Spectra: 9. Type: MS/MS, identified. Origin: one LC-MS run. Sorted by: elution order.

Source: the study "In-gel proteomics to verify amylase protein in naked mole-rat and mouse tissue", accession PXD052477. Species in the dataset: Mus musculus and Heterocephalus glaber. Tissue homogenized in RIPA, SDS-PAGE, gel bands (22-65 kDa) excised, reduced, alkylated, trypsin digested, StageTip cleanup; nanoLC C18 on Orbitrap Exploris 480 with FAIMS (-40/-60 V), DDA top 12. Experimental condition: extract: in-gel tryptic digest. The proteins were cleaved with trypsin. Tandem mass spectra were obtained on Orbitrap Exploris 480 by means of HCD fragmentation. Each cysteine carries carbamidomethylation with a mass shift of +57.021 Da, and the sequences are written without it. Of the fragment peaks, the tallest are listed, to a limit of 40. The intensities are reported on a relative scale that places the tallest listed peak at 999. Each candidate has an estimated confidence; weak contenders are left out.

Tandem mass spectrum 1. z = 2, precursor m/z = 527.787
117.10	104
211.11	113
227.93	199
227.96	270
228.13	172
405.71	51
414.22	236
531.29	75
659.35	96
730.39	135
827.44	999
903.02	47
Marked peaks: 531.29 (y4) | 659.35 (y5) | 730.39 (y6) | 827.44 (y7) | 414.22 (y7 2+) | 228.13 (b2) | 405.71 (y7-NH3 2+) | 211.11 (b2-NH3)
Proposed peptides:
1. VQPAQEQVR	99%
Protein's organism: Heterocephalus glaber

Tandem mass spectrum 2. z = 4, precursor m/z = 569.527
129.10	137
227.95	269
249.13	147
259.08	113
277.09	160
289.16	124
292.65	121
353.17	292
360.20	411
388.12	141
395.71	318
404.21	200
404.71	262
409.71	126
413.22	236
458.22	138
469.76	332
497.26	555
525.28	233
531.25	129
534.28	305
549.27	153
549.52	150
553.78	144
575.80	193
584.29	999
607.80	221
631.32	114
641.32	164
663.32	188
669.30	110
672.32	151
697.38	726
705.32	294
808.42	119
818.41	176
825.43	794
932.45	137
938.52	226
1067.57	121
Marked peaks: 289.16 (y2) | 360.20 (y3) | 497.26 (y4) | 249.13 (y4 2+) | 584.29 (y5) | 292.65 (y5 2+) | 697.38 (y6) | 825.43 (y7) | 413.22 (y7 2+) | 938.52 (y8) | 469.76 (y8 2+) | 1067.57 (y9) | 534.28 (y9 2+) | 607.80 (y10 2+) | 672.32 (y11 2+) | 129.10 (b2 2+) | 705.32 (b6) | 353.17 (b6 2+) | 818.41 (b7) | 409.71 (b7 2+) | 932.45 (b8) | 531.25 (b9 2+) | 669.30 (b11 2+) | 808.42 (y7-NH3) | 404.21 (y7-H2O 2+) | 404.71 (y7-NH3 2+) | 525.28 (y9-H2O 2+) | 575.80 (y10-CH4SO 2+) | 663.32 (y11-H2O 2+) | 458.22 (b8-NH3 2+) | 259.08 (internal-M(ox)E-H2O) | 277.09 (internal-M(ox)E)
Proposed peptides:
1. KKM(ox)EGDLNEM(ox)EIQLSHANR	99%

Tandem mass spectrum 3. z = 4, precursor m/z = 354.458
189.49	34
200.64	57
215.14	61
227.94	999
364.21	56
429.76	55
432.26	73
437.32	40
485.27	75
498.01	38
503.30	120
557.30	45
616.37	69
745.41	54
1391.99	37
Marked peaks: 432.26 (y3) | 503.30 (y4) | 616.37 (y5) | 745.41 (y6) | 429.76 (y7 2+) | 557.30 (b5) | 364.21 (y6-H2O 2+) | 485.27 (y8-H2O 2+)
Proposed peptides:
1. GRTLEIELAKER	90%
Protein's organism: Heterocephalus glaber

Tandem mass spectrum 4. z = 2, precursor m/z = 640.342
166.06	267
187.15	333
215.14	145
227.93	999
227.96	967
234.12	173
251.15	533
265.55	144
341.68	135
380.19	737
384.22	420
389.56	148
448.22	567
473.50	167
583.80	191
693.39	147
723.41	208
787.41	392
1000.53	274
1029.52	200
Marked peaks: 448.22 (y4) | 787.41 (y7) | 1029.52 (y9) | 583.80 (y10 2+) | 251.15 (b2) | 380.19 (b3) | 384.22 (y4-CH4SO) | 723.41 (y7-CH4SO)
Proposed peptides:
1. IHELPEIPGM(ox)K	99%
Protein's organism: Heterocephalus glaber

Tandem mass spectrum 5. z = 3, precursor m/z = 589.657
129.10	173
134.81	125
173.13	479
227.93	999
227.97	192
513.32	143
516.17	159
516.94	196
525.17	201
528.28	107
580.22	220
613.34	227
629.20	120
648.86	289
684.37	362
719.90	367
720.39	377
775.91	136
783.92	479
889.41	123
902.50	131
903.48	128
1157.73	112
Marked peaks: 528.28 (y10 2+) | 613.34 (y12 2+) | 648.86 (y13 2+) | 684.37 (y14 2+) | 719.90 (y15 2+) | 783.92 (y16 2+) | 173.13 (a2)
Proposed peptides:
1. SIQAAAGLAEGREPGLAR	90%
Protein's organism: Heterocephalus glaber

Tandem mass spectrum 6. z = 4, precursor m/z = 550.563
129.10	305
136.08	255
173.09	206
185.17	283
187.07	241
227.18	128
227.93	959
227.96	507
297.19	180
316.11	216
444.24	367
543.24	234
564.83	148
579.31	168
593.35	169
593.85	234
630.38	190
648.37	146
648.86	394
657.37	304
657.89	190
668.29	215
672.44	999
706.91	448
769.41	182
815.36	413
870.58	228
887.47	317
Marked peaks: 672.44 (y6) | 870.58 (y8) | 564.83 (y10 2+) | 593.35 (y11 2+) | 657.37 (y12 2+) | 706.91 (y13 2+) | 173.09 (b2) | 129.10 (y1-H2O) | 648.37 (y12-H2O 2+) | 648.86 (y12-NH3 2+) | 543.24 (b6-H2O) | 769.41 (b8-H2O) | 187.07 (internal-GE) | 227.18 (internal-LL) | 297.19 (internal-PAK) | 316.11 (internal-GEE) | 593.85 (y11 2+ isotope)
Proposed peptides:
1. ATSTAELLVQGEEVVPAKKTK	90%

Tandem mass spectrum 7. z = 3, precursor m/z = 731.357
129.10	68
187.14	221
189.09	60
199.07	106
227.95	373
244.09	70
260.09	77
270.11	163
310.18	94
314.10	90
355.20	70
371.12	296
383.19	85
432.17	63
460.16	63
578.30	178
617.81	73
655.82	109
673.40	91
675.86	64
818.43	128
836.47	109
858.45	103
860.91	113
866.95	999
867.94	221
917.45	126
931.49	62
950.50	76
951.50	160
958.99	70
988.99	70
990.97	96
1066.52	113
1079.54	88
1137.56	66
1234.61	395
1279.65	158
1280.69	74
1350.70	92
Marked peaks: 310.18 (y2) | 836.47 (y6) | 950.50 (y7) | 1079.54 (y8) | 1279.65 (y10) | 1350.70 (y11) | 675.86 (y11 2+) | 818.43 (y14 2+) | 866.95 (y15 2+) | 460.16 (b5) | 129.10 (y1-H2O) | 858.45 (y15-NH3 2+) | 199.07 (b2-H2O) | 314.10 (b3-H2O) | 371.12 (b4-H2O) | 189.09 (a2) | 432.17 (a5) | 244.09 (internal-EN) | 260.09 (internal-SDG) | 270.11 (internal-PGD) | 383.19 (internal-PGDL)
Proposed peptides:
1. ESDGAPGDLASLENERQIYK	90%

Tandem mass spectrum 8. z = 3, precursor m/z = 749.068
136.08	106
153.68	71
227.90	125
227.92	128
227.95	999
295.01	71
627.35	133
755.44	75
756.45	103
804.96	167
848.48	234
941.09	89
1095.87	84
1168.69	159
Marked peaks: 627.35 (y6) | 755.44 (y7) | 1168.69 (y11) | 804.96 (y15 2+) | 848.48 (y16 2+) | 136.08 (imm. Y)
Proposed peptides:
1. EGYTVSPETISLNVKGPGLQR	90%
Protein's organism: Heterocephalus glaber

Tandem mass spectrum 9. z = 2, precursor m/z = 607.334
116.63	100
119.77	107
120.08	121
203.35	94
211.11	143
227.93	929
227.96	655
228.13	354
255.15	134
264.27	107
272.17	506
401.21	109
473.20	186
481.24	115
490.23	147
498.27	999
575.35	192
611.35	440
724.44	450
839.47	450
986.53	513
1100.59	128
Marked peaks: 272.17 (y2) | 401.21 (y3) | 498.27 (y4) | 611.35 (y5) | 724.44 (y6) | 839.47 (y7) | 986.53 (y8) | 1100.59 (y9) | 228.13 (b2) | 490.23 (b4) | 255.15 (y2-NH3) | 481.24 (y4-NH3) | 211.11 (b2-NH3) | 473.20 (b4-NH3) | 120.08 (imm. F)
Proposed peptides:
1. LNFDLLPEPR	99%